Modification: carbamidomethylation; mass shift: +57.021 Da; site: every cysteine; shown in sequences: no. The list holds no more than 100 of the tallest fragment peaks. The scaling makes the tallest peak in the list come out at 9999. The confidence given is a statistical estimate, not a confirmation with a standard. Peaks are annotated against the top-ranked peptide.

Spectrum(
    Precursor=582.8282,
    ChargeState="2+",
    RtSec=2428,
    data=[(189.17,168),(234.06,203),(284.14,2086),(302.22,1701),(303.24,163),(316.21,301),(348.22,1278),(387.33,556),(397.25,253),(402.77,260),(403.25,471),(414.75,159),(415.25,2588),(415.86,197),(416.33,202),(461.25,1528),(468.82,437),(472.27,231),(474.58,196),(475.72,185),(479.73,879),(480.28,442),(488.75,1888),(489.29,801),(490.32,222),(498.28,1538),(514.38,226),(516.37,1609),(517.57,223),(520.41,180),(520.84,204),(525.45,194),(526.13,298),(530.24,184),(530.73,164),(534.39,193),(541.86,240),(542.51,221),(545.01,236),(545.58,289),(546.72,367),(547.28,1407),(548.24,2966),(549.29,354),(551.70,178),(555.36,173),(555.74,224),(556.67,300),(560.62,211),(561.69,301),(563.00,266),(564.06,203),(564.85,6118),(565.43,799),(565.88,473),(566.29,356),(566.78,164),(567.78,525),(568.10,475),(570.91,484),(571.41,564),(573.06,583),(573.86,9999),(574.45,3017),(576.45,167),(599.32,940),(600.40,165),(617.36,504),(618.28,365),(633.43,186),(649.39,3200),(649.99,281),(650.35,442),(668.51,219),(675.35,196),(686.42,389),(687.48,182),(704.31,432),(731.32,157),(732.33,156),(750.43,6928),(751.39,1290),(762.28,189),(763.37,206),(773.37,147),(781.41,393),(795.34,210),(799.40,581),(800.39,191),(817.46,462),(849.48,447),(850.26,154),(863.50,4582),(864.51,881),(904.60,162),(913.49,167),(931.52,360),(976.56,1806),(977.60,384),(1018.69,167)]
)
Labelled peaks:
m/z 573.86: precursor-H2O(2+)
m/z 750.43: y7
m/z 863.50: y8
m/z 649.39: y6
m/z 548.24: y5
m/z 415.25: b4
m/z 284.14: b3-H2O
m/z 488.75: y9(2+)
m/z 976.56: y9
m/z 302.22: b3
m/z 516.37: b5
m/z 498.28: b5-H2O
m/z 461.25: y4
m/z 751.39: y7 13C
m/z 348.22: y3
m/z 599.32: b6-H2O
m/z 864.51: y8 13C
m/z 799.40: b8-H2O
m/z 387.33: a4
m/z 617.36: b6
m/z 817.46: b8
m/z 704.31: b7
m/z 686.42: b7-H2O
m/z 977.60: y9 13C
m/z 931.52: b9
m/z 549.29: y5 13C
m/z 397.25: b4-H2O
m/z 517.57: b5 13C
m/z 800.39: b8-H2O 13C
m/z 687.48: b7-H2O 13C
m/z 600.40: b6-H2O 13C
Peptide: STILTTSLNSK
Confidence: 99%
PTMs: none; Chemical formula: C49H89N13O19; Cleavages seen: 8 of 10; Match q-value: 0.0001; Measured neutral mass: 1163.642 Da; Stretches of unproven order: S1-T2, S10-K11

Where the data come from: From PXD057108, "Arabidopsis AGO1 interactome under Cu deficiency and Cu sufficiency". The sample was taken from Arabidopsis thaliana. Experimental condition: strain: Col-0; material: seedlings; time: 12 days growth; extract: Strep-Tactin affinity purification of TST-AGO1 complexes. Proteins were subjected to digestion with trypsin. Precursors were fragmented using CID; instrument: Orbitrap Fusion. Fragment tolerance: 0.5 m/z.